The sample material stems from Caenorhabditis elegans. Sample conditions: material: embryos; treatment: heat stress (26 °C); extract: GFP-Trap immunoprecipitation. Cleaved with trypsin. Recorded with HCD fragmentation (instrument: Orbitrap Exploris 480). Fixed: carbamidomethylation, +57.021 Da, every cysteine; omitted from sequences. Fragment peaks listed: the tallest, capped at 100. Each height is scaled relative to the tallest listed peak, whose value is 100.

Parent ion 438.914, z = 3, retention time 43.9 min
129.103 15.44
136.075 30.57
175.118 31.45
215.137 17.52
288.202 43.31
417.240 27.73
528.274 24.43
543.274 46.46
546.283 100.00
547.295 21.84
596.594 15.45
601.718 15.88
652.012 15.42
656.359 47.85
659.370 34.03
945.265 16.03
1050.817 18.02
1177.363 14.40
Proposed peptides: {"KAVEDLLEEIR": "99%"}
Modifications: none | Formula: C57H99N15O20 | Calculated mass: 1313.7191 Da | Matched intensity: 66% | Bonds covered: 6 of 10 | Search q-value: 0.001 | Protein's organism: Caenorhabditis elegans | Order not shown by the fragments: K1-D5
Assigned peaks: 175.118 (y1 +R); 288.202 (y2 +I); 417.240 (y3 +E); 546.283 (y4 +E); 659.370 (y5 +L); 543.274 (b5); 656.359 (b6 +L); 528.274 (y4-H2O)